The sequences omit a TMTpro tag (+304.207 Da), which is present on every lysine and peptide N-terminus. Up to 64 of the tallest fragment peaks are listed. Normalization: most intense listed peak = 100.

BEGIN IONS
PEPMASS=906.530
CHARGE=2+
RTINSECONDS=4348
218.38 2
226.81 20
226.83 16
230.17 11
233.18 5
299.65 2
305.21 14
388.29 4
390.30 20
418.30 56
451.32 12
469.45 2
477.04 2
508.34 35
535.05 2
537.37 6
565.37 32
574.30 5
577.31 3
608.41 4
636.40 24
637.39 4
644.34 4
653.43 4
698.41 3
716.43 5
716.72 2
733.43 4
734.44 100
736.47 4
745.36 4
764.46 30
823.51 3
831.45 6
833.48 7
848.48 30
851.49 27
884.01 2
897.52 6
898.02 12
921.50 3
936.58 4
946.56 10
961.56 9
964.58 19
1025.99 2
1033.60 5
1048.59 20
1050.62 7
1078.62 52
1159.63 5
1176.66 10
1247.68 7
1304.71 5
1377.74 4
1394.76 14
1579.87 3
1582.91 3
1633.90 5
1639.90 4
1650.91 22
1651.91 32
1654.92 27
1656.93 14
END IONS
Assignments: 451.32 -> y1, 508.34 -> y2, 637.39 -> y3, 734.44 -> y4, 848.48 -> y5, 961.56 -> y6, 1048.59 -> y7, 1176.66 -> y8, 1247.68 -> y9, 1394.76 -> y10, 418.30 -> b1, 565.37 -> b2, 636.40 -> b3, 764.46 -> b4, 851.49 -> b5, 964.58 -> b6, 1078.62 -> b7, 1304.71 -> b9, 716.43 -> y4-H2O, 831.45 -> y5-NH3, 1159.63 -> y8-NH3, 1377.74 -> y10-NH3, 833.48 -> b5-H2O, 946.56 -> b6-H2O, 390.30 -> a1, 537.37 -> a2, 608.41 -> a3, 736.47 -> a4, 936.58 -> a6, 1050.62 -> a7, 897.52 -> prec-H2O²⁺, 898.02 -> prec-NH3²⁺, 305.21 -> whole tag
Likeliest peptide: IFAQSLNPEGK
Confidence: 0.99
Modifications: only the fixed ones | Formula: C70[13C]14H136N16[15N]4O23 | Calculated monoisotopic mass: 1811.0438 Da | Matched intensity: 73% | Cleavages seen: 10 of 10 | Source protein: Isoleucine--tRNA ligase (ileS, Q6MKX0) | Protein's organism: Bdellovibrio bacteriovorus | Neutral mass: 1811.045 Da

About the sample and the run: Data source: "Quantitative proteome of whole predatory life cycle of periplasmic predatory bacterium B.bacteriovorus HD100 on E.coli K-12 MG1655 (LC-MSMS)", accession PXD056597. The sample was sourced from Bdellovibrio bacteriovorus HD100. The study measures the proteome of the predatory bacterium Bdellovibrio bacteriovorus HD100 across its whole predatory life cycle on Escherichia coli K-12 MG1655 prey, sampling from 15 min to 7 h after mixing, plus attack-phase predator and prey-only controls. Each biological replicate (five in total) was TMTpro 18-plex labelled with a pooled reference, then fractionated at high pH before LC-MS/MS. The sample: strain: HD100 and K-12 MG1655; material: cell pellet; genotype: wild type; medium: Ca/HEPES buffer. Peptides were generated by digestion with trypsin. Note that the instrument was Orbitrap Fusion Lumos.